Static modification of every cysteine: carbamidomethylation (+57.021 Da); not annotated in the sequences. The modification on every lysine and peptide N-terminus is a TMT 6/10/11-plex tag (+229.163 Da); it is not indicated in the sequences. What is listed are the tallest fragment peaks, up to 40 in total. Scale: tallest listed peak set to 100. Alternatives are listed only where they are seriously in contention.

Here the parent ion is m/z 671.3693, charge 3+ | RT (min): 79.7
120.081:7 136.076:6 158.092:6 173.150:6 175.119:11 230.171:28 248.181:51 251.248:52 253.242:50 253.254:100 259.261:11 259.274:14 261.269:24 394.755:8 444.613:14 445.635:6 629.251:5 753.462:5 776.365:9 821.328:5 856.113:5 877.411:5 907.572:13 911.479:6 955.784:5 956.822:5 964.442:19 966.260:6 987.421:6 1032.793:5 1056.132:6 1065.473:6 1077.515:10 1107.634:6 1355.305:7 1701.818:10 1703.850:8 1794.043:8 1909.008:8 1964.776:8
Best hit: KSNFLSTGNSQAGSR (90%)
PTMs: only the fixed ones | Molecular formula: C79[13C]8H144N24[15N]2O28 | Calculated mass: 2011.0852 Da | Precursor error: +0.4 ppm | Intensity explained: 16% | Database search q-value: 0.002 | Protein match: Dynein axonemal intermediate chain 4 (MGAL_10B011448, A0A8B6H5P5) | Protein positions: 8-22 | Protein's organism: Mytilus galloprovincialis | Measured neutral mass: 2011.086 Da
Marked peaks:
| m/z | ion |
|---|---|
| 120.08 | immonium F |
| 158.09 | y1-NH3 |
| 175.12 | y1 |
| 230.17 | cleaved tag |
| 394.76 | b3 2+ |
| 776.37 | y8 |
| 877.41 | y9 |
| 964.44 | y10 |

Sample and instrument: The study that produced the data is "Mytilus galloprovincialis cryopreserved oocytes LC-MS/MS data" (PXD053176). Source organism: Mytilus galloprovincialis. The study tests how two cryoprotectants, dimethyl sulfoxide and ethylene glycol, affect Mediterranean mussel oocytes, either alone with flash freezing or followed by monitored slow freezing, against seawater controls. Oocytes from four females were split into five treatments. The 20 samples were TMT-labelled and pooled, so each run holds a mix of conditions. Recorded for this sample: material: oocytes; multiplexed conditions: seawater control, DMSO 1.5 M, ethylene glycol 1.5 M, each cryoprotectant with flash freezing or monitored slow freezing; fraction: 8. Proteolysis was carried out with trypsin. Spectrometer: LTQ Orbitrap Elite.